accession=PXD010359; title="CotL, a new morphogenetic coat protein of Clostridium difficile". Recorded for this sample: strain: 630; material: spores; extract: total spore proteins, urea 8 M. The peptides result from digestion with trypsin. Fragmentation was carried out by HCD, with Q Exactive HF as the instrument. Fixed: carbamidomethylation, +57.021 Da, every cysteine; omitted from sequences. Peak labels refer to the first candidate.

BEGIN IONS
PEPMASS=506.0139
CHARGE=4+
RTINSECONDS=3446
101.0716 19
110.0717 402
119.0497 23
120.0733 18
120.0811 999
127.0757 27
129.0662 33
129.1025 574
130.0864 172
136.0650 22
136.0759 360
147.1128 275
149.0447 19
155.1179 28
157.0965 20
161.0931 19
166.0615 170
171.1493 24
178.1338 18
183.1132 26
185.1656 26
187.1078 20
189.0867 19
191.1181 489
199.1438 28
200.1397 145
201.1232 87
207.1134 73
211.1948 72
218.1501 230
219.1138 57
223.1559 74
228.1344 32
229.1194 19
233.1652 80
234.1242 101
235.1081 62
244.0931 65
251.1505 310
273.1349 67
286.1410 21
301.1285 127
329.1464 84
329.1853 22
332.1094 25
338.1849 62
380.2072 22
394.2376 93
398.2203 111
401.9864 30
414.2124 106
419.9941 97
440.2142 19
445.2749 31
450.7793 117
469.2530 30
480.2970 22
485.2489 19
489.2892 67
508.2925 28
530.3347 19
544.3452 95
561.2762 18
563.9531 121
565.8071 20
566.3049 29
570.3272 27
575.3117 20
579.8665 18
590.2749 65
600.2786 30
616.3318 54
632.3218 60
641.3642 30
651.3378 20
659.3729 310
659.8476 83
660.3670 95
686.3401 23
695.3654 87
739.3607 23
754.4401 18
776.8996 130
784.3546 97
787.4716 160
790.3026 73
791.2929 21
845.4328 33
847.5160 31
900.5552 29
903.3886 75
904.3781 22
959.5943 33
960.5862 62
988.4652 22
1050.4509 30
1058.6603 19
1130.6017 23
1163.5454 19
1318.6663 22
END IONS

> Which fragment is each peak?
147.1128 y1, 218.1501 y2, 445.2749 y4, 544.3452 y5, 659.3729 y6, 787.4716 y7, 394.2376 y7^2, 900.5552 y8, 450.7793 y8^2, 508.2925 y9^2, 1130.6017 y10, 565.8071 y10^2, 616.3318 y11^2, 659.8476 y12^2, 695.3654 y13^2, 776.8996 y14^2, 845.4328 y15^2, 563.9531 y15^3, 219.1138 b2, 469.2530 b4, 632.3218 b5, 739.3607 b13^2, 129.1025 y1-H2O, 130.0864 y1-NH3, 200.1397 y2-H2O, 201.1232 y2-NH3, 641.3642 y6-H2O, 651.3378 y12-NH3^2, 988.4652 b9-H2O, 191.1181 a2, 161.0931 int. ST-CO, 189.0867 int. ST, 207.1134 int. YA-CO, 223.1559 int. IH-CO, 228.1344 int. NI, 229.1194 int. DL, 235.1081 int. YA, 251.1505 int. IH, 273.1349 int. HY-CO, 301.1285 int. HY, 329.1464 int. DVN, 332.1094 int. TDD, 398.2203 int. FIH, 414.2124 int. IHY, 110.0717 imm. H, 120.0811 imm. F, 136.0759 imm. Y

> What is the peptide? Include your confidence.
AFIHYASTDDLKDVNIAK
Confidence in the match: 0.99
Likely co-fragmented peptide: HSLFDYYGAEDAK, charge 3, m/z 505.90; its peaks: 338.1849 b3, 485.2489 b4, 590.2749 y6, 600.2786 b5